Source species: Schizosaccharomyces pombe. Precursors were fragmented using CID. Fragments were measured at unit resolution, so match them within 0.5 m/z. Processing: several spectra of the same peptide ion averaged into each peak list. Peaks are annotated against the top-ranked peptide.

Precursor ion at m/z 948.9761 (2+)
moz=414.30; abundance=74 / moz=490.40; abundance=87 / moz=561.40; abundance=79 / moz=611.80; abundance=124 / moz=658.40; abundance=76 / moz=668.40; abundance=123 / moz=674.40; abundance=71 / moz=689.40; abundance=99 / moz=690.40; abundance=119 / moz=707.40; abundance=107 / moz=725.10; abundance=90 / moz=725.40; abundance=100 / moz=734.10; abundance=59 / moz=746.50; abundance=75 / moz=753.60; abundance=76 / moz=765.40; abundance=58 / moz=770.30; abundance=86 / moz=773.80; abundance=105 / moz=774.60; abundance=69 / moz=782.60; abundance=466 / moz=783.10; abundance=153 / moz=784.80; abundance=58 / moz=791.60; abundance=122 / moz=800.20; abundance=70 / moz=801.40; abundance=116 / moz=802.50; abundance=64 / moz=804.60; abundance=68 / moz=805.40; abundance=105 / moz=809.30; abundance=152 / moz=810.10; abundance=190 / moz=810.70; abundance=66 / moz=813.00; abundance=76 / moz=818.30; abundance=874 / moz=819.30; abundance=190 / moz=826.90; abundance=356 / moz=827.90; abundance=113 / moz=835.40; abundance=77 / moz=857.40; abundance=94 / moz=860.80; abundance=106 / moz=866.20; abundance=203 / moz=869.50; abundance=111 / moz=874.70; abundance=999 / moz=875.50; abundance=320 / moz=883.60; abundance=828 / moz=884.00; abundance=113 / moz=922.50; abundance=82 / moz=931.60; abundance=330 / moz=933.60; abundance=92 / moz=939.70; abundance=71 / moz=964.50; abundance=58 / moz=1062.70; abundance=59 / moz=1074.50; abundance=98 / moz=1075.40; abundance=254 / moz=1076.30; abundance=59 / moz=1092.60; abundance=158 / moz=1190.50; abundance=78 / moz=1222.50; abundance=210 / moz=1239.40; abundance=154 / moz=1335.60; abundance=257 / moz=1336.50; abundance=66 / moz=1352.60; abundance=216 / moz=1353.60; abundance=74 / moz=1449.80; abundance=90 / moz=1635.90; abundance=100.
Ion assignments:
- y6, 658.40
- y7, 805.40
- y8, 933.60
- y9, 1062.70
- y10, 1190.50
- b6, 707.40
- b7, 835.40
- b8, 964.50
- b9, 1092.60
- b10, 1239.40
- b11, 1352.60
- b13++, 791.60
- b14++, 826.90
- b15++, 883.60
- b5-NH3, 561.40
- b6-H2O, 689.40
- b6-NH3, 690.40
- b7-NH3, 818.30
- b9-H2O, 1074.50
- b9-NH3, 1075.40
- b10-NH3, 1222.50
- b11-NH3, 1335.60
- b7-NH3 isotope, 819.30
- b9-NH3 isotope, 1076.30
- b11-NH3 isotope, 1336.50
- b11 isotope, 1353.60
Proposed peptide: QQHLAEQEQFLNDALL
Chance of being right: 0.99
Could also be: -
PTMs: none | Chemical formula: C83H129N23O28 | Explained intensity: 47% | Cleavages seen: 9 of 15 | Source protein: 2-oxoglutarate dehydrogenase, mitochondrial (kgd1, O74378) | Residues: 994-1009 | Organism: Schizosaccharomyces pombe | Stretches of unproven order: Q1-E6, N12-D13